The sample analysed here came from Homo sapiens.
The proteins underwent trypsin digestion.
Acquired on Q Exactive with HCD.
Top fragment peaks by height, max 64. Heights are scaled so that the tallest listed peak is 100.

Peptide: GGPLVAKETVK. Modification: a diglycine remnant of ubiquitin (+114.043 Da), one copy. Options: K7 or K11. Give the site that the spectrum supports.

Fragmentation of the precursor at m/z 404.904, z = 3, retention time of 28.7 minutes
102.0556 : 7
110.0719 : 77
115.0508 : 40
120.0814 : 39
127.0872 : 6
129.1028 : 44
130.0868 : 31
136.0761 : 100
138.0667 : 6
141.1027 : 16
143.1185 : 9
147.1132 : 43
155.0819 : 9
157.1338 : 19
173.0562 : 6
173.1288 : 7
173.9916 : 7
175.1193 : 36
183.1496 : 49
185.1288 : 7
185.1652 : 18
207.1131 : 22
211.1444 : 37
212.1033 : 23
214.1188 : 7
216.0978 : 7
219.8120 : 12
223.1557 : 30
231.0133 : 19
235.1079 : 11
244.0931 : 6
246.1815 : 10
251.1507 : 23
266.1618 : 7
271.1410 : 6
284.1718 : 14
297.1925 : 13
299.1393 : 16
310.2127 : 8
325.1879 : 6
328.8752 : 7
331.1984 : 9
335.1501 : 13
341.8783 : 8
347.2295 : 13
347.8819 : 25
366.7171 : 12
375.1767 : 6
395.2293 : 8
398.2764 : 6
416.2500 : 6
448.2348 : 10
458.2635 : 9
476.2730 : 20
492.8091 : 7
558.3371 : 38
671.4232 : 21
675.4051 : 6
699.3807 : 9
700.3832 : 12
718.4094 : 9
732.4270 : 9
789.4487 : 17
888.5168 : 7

Modification site K7, peptide GGPLVAK[GG]ETVK. y1 at 147.1132, y3 at 347.2295 and y4 at 476.2730: consistent with K7, not with K11.

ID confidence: 99%
Annotation:
129.1028 y1-H2O
147.1132 y1
115.0508 b2
130.0868 y1-NH3
212.1033 b3
476.2730 y4
789.4487 y6
297.1925 a4
347.2295 y3
246.1815 y2
458.2635 y4-H2O
718.4094 y5
395.2293 y6^2
310.2127 internal PLV
888.5168 y7
102.0556 imm E
325.1879 b4